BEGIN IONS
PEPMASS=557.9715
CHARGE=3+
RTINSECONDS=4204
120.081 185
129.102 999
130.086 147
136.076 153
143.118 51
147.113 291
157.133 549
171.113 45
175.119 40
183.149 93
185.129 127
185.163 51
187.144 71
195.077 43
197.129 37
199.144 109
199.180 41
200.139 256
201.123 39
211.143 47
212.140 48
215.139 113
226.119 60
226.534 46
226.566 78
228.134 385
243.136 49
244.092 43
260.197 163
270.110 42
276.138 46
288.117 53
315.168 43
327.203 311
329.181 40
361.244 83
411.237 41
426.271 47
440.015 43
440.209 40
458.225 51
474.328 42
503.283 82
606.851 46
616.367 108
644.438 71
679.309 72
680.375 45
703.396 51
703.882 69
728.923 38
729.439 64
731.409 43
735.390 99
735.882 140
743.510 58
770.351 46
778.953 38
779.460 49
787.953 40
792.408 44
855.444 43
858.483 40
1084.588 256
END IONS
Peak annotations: y1 = 147.11, y2 = 260.20, y4 = 503.28, y5 = 616.37, y9 = 1084.59, y10++ = 606.85, b2 = 185.13, y1-H2O = 129.10, y1-NH3 = 130.09, y12-H2O++ = 735.39, y12-NH3++ = 735.88, a2 = 157.13
Plausible peptides:
- ALQM[+15.9949]KPEEIINEIK (prob. 0.99)
Elemental formula: C73H126N18O24S
Theoretical neutral mass: 1670.8913 Da
Precursor error: +0.8 ppm
Bonds covered: 7 of 13
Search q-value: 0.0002
Source protein: NADH:ubiquinone oxidoreductase, NADH-binding (51 kD) subunit (Ferpe_1116, H9UCH4)
Organism: Fervidobacterium pennivorans
Precursor neutral mass: 1670.893 Da

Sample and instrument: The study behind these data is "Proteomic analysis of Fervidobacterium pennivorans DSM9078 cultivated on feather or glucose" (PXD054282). The origin of the sample is Fervidobacterium pennivorans DSM 9078. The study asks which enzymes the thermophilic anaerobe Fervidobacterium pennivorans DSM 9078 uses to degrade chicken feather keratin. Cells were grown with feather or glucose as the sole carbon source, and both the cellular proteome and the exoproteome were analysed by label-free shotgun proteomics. Digestion enzyme: trypsin. Analysis was carried out on Orbitrap Exploris 480.